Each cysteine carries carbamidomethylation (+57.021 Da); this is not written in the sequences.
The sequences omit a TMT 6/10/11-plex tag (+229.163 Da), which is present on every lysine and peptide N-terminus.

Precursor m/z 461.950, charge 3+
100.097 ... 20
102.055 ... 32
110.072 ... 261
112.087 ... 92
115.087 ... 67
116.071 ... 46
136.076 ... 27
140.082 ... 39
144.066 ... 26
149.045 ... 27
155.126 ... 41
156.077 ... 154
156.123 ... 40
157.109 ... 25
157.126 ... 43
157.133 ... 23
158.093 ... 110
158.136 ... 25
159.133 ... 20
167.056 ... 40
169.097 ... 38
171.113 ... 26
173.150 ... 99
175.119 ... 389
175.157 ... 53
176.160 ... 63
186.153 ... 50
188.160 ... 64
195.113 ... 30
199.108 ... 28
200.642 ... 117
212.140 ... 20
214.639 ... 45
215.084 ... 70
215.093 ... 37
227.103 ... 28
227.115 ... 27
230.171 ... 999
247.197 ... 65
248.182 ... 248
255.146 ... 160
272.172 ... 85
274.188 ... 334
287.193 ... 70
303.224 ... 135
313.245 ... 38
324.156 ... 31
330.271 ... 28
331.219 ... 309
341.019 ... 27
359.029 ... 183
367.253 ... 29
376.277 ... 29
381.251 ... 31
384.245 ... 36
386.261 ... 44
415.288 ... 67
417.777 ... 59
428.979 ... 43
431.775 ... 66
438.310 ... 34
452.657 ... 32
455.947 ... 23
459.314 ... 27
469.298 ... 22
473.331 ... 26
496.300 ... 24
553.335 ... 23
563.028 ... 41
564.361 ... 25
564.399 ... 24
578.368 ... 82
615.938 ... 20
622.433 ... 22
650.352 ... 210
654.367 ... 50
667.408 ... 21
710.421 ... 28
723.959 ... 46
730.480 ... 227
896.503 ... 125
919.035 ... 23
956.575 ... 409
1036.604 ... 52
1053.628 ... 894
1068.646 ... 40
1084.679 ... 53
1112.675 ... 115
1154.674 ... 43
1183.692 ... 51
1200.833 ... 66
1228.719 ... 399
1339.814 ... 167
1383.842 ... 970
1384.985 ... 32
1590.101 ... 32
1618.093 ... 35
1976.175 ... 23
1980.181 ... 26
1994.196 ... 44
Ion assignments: 175.12 is y1+, 272.17 is y2+, 730.48 is y4+, 956.58 is y6+, 1053.63 is y7+, 331.22 is b1+, 654.37 is b4+, 1112.68 is b6+, 157.11 is y1-H2O+, 158.09 is y1-NH3+, 255.15 is y2-NH3+, 1036.60 is y7-NH3+, 303.22 is a1+, 1084.68 is a6+, 455.95 is prec-H2O+++, 1383.84 is prec+, 324.16 is int. PPE, 102.06 is imm E, 112.09 is imm R-NH3, 230.17 is intact tag
Shortlist:
* TPPETKPR (prob. 0.98)
PTMs: only the fixed ones
Elemental formula: C56[13C]8H108N14[15N]2O17
Calculated mass: 1382.8287 Da
Matched intensity: 51%
Protein: Synaptosomal-associated protein 47 (SNAP47, Q5SQN1)
Measured neutral mass: 1382.828 Da

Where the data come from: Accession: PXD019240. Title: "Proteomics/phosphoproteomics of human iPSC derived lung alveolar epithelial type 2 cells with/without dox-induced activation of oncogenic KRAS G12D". The sample was prepared from Homo sapiens. Sample details: strain: iPSC line with NKX2-1 GFP and SFTPC tdTomato reporters; material: iPSC-derived alveolar epithelial type 2 cells; genotype: doxycycline-inducible KRAS G12D in AAVS1; extract: whole proteome; tmt mix: doxycycline vs vehicle. The proteins were cleaved with trypsin. MS/MS acquired on Q Exactive HF-X. The software merged each recognised isotope cluster into one peak at charge 1.